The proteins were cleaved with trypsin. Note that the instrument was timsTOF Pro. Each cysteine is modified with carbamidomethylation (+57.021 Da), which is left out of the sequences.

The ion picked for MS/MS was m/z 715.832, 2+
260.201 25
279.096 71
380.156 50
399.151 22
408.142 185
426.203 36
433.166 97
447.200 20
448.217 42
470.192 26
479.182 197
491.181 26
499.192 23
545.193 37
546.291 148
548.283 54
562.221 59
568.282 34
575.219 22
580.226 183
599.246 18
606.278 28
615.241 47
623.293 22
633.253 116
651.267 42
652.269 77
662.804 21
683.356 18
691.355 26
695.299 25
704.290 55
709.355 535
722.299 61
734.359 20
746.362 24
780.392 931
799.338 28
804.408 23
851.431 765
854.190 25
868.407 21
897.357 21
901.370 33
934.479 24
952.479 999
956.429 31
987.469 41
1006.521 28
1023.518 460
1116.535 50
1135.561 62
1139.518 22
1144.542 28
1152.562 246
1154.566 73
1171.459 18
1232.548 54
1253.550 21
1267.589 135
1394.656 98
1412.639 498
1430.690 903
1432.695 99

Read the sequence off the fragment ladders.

Precursor m/z = 715.832, charge = 2+, neutral mass = 1429.649 Da.

y ladder from the C-terminus, baseline water + proton = 19.018:
y2 260.201: +241.183 = a gap that fits K + L/I (order open)
y? 546.291: +286.090 = an unread stretch
y? 709.355: +163.064 = Y
y? 780.392: +71.037 = A
y? 851.431: +71.039 = A
y? 952.479: +101.048 = T
y? 1023.518: +71.039 = A
y? 1152.562: +129.044 = E
y? 1267.589: +115.027 = D
Last y ion to whole peptide (MH+): 163.07 = Y

Stepping through the b ions from the N-terminus, beginning from a proton (1.007):
b2 279.096: +278.089 = a gap that fits D + Y, or M + M(+15.99) (order open)
b3 408.142: +129.046 = E
b4 479.182: +71.040 = A
b5 580.226: +101.044 = T
b6 651.267: +71.041 = A
b7 722.299: +71.032 = A
b? 1171.459: +449.160 = an unread stretch
From the final b ion to the whole peptide (MH+ minus water): 241.19 = a gap that fits K + L/I (order open)

From these steps alone: YDEATAAY[gap 286.090][gap 241.183].

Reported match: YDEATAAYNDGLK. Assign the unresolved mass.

286.090 Da is NDG, whose residues add up to 286.091.
241.183 Da is LK, whose residues add up to 241.179.
Its calculated mass is 1429.636 Da, and the precursor gives 1429.649.

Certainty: 0.99
Ions assigned: 260.201: y2 +LK, 546.291: y5 +NDG, 709.355: y6 +Y, 780.392: y7 +A, 851.431: y8 +A, 952.479: y9 +T, 1023.518: y10 +A, 1152.562: y11 +E, 1267.589: y12 +D, 279.096: b2 +YD, 408.142: b3 +E, 479.182: b4 +A, 580.226: b5 +T, 651.267: b6 +A, 722.299: b7 +A, 1171.459: b11, 562.221: b5-H2O, 633.253: b6-H2O, 704.290: b7-H2O